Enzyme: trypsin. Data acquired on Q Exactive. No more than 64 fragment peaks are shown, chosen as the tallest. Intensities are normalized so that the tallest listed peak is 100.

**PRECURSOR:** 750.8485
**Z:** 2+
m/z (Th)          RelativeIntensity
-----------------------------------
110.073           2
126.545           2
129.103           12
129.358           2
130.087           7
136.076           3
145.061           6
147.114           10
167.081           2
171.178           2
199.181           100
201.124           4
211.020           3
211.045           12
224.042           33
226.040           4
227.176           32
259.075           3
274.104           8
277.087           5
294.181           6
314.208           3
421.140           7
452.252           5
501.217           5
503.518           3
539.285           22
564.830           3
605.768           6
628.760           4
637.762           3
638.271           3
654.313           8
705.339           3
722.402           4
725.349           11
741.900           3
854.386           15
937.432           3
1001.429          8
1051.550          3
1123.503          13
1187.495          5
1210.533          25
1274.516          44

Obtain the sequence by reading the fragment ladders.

The uncharged mass of the precursor at m/z 750.8485 (2+) is 1499.682 Da.

y series, reading in from the C-terminus, initial value water plus a proton (19.018):
y1 147.114: +128.096 = K
y2 294.181: +147.067 = F
y4 452.252: +158.071 = tentatively A + S, or G + T, order unknown
y5 539.285: +87.033 = S
y6 654.313: +115.028 = D
y7 725.349: +71.036 = A
y8 854.386: +129.037 = E
y9 1001.429: +147.043 = M(+15.99)
y ion 1187.495: +186.066 = tentatively W, or A + D, or E + G, order unknown
y ion 1274.516: +87.021 = S
Beyond the last y ion, up to the whole peptide (MH+): 226.17 = maybe L/I + L/I

b ladder, starting at 1.007 for a proton, read from the N-terminus:
b2 227.176: +226.169 = maybe L/I + L/I
b3 314.208: +87.032 = S

What the steps support is {226.169}S{186.066}M(+15.99)EADS{158.071}FK; they leave the rest open.

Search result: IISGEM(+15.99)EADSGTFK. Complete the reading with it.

II accounts for the 226.169 gap (calc. 226.168).
GE accounts for the 186.066 gap (calc. 186.064).
GT accounts for the 158.071 gap (calc. 158.069).
Calculated mass 1499.681 Da; observed 1499.682 Da.

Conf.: 0.99
Fragment annotation: y1 147.114, y2 294.181, y4 452.252, y5 539.285, y6 654.313, y7 725.349, y8 854.386, y9 1001.429, y9++ 501.217, y11 1187.495, y12 1274.516, y12++ 637.762, b2 227.176, b3 314.208, y1-H2O 129.103, y1-NH3 130.087, y9-CH4SO 937.432, y12-CH4SO 1210.533, y12-CH4SO++ 605.768, y12-H2O++ 628.760, a2 199.181, internal SG 145.061, internal IS 201.124, internal EM(+15.99)-H2O 259.075, internal SGE 274.104, internal EM(+15.99) 277.087, internal SGEM(+15.99) 421.140